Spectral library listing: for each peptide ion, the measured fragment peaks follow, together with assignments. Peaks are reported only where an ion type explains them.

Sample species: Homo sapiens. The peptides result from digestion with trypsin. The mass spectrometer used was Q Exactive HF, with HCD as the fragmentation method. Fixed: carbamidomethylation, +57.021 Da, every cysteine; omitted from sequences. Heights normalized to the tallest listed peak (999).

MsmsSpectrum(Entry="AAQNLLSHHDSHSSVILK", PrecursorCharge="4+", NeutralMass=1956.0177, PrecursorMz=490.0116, mzs=[1122.593,985.532,730.386,673.845,647.314,646.414,561.798,260.197,242.186,147.113,143.081,130.086,129.102], intensities=[85,92,167,206,83,139,214,316,84,547,345,312,999], label=["y10","y9","y13++","y12++","b12-H2O++","y6","y10++","y2","y2-H2O","y1","b2","y1-NH3","y1-H2O"])
Estimated probability: 99%

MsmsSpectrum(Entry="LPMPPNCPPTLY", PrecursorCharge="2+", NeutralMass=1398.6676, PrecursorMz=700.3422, mzs=[1106.526,1105.519,1087.505,907.413,810.365,793.338,782.370,697.281,650.333,590.319,493.268,469.188,409.245,342.184,324.174,309.157,296.161,295.165,278.150,229.100,215.139,212.103,211.144,187.144,183.149,182.081,136.076,133.043], intensities=[130,125,347,72,999,128,102,67,203,217,55,203,95,56,50,137,51,195,500,59,89,48,160,49,145,526,486,90], label=["b10 13C","b10","b10-H2O","b8","b7","b7-NH3","a7","int PMPPNC","b6","y5","y4","int PPNC","int PPTL","b3","b3-H2O","int PPN","int PPT","y2","int PPT-H2O","int PM","int TL","int PN","b2","int TL-CO","a2","y1","Y immonium","C(cam) immonium"])
Estimated probability: 99%

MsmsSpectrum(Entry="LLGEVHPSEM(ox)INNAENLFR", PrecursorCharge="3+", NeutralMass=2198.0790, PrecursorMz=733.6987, mzs=[1550.738,1486.728,986.966,978.460,977.482,863.430,844.402,749.392,678.358,649.369,555.277,549.314,423.199,322.188,227.175,199.180,175.119,120.080], intensities=[162,295,145,111,323,167,135,274,338,149,322,212,368,147,282,999,336,221], label=["y13","y13-CH4SO","y17++","y17-NH3++","y8","y7","y14++","y6","y5","b6","b10++","y4","int GEVH","y2","b2","a2","y1","F immonium"])
Estimated probability: 99%

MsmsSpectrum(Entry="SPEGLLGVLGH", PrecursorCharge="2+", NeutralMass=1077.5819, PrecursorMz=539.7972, mzs=[765.462,595.356,496.282,482.271,425.250,397.209,371.154,341.218,326.182,296.121,284.123,213.098,185.091,157.097,156.077], intensities=[352,405,130,399,115,117,167,153,397,268,145,772,591,773,999], label=["y8","y6","y10++","y5","y4","int PEGL","b4","int GLLG","y3","b3-H2O","int PEG","y2","b2","a2","y1"])
Estimated probability: 99%